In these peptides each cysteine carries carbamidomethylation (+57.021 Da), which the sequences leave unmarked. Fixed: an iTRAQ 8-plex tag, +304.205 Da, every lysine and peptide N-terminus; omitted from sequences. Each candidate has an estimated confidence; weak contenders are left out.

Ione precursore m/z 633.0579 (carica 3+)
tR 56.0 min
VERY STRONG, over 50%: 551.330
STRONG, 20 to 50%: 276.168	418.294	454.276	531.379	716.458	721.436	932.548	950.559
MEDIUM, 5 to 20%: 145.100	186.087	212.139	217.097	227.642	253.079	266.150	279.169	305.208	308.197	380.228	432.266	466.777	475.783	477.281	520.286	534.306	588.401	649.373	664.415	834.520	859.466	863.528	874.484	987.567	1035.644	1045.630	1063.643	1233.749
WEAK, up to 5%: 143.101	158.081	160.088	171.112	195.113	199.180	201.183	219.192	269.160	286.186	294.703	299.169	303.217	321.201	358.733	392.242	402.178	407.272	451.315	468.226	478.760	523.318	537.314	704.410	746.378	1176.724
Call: LLGQFSLIGIPPAPR[Methyl]
Probability: 0.90
PTMs: methylation on R15; Monoisotopic mass: 1896.1504 Da; Mass error: +0.8 ppm; Share of listed intensity explained: 72%; Cleavages seen: 12 of 14; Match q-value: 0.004; Observed mass: 1896.152 Da
What each peak is:
171.112: internal LG
186.087: internal GQ
195.113: internal PP
227.642: y4^2
266.150: internal PPA
269.160: y2-17
276.168: y5^2
286.186: y2
299.169: internal LGQ
308.197: internal IPP
418.294: b1
454.276: y4
531.379: b2
534.306: y5-17
551.330: y5
588.401: b3
664.415: y6
704.410: y7-17
716.458: b4
721.436: y7
834.520: y8
863.528: b5
932.548: b6-18
950.559: b6
1035.644: a7
1045.630: b7-18
1063.643: b7
1176.724: b8
1233.749: b9

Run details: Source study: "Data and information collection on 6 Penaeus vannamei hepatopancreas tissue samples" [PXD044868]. The sample under study is from Penaeus vannamei. Hepatopancreas protein extraction, iTRAQ labelling of pooled subgroups (3 per group), LC-MS/MS on a Q Exactive HF. Sample details: material: hepatopancreas; treatment: white spot syndrome virus infection; time: 12 h post infection. The sample was digested using trypsin. Instrument | Q Exactive HF.